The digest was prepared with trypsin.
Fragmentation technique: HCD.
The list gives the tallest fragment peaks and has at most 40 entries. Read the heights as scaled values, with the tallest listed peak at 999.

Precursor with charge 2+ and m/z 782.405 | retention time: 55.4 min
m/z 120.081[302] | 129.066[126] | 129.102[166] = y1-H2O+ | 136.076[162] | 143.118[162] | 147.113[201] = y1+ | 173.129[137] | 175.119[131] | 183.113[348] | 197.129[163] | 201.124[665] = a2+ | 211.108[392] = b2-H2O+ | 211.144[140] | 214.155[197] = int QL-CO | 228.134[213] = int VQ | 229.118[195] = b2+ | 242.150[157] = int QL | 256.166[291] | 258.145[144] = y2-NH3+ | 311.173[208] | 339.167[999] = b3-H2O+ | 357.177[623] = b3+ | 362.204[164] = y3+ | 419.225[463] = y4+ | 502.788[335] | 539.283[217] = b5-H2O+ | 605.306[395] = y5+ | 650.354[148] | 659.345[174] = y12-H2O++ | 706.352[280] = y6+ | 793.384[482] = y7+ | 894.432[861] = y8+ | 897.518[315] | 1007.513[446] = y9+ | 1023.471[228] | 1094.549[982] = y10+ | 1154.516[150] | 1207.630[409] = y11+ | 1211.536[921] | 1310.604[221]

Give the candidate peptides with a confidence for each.
1. EVQLSLTSTWGSQK	confident

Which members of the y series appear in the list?
y1, y3, y4, y5, y6, y7, y8, y9, y10 and y11.